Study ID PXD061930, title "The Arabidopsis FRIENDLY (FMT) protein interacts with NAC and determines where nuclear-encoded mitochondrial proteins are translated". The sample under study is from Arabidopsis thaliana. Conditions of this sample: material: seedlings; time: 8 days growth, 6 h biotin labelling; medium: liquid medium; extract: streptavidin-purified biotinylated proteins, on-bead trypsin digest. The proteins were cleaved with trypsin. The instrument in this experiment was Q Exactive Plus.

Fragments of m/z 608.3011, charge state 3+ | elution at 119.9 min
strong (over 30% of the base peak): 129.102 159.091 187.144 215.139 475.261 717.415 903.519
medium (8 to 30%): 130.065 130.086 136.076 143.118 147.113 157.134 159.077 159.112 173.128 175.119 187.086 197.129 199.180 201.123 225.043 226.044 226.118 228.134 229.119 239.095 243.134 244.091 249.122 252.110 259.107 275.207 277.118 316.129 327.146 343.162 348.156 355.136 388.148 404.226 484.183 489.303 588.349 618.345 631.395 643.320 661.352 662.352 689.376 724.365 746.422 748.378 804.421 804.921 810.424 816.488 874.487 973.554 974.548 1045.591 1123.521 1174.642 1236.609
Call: EGWEFEAASVVEDVKK - 0.99
Error: +1.6 ppm; Intensity explained: 37%; Bond coverage: 11 of 15; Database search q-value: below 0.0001; Measured neutral mass: 1821.881 Da
Peak labels:
159.091: imm(W)
129.102: y_1-H2O+
717.415: y_6+
903.519: y_8+
974.548: y_9+
618.345: y_5+
355.136: b_3-H2O+
147.113: y_1+
1045.591: y_10+
130.086: y_1-NH3+
159.077: a_2+
348.156: FEA internal
816.488: y_7+
661.352: y_12++
275.207: y_2+
489.303: y_4+
1174.642: y_11+
484.183: b_4-H2O+